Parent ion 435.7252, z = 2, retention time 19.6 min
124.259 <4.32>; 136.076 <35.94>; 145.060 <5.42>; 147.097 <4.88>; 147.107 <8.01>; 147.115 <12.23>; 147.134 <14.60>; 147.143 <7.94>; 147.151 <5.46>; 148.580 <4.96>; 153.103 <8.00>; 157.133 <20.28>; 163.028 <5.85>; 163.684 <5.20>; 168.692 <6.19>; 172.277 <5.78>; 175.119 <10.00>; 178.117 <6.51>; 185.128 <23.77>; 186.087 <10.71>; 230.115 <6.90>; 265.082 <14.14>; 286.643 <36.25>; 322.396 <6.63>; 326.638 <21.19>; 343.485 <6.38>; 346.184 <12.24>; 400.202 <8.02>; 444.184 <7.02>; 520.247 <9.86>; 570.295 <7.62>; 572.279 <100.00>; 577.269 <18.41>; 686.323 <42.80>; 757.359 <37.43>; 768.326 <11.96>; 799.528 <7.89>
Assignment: IANPEGNR 0.99
Mods: none
Share of listed intensity explained: 52%
Species: Streptococcus pneumoniae
Measured neutral mass: 869.436 Da
Cleavage: one end was not made by the enzyme
Ion assignments: y1+ at 175.119; y3+ at 346.184; y5+ at 572.279; y5++ at 286.643; y6+ at 686.323; y7+ at 757.359; b2+ at 185.128; a2+ at 157.133; int(AN) at 186.087

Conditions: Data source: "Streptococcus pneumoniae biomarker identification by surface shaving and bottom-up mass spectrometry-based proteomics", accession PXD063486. The sample was prepared from Streptococcus pneumoniae. Sample conditions: strain: CCUG 17113; material: intact cells (surface-shaved peptides); medium: Columbia agar with 5% horse blood; time: 18 h (stationary phase); extract: trypsin surface shaving; method: Orbitrap Fusion Lumos, DDA. Proteins were cut into peptides with trypsin.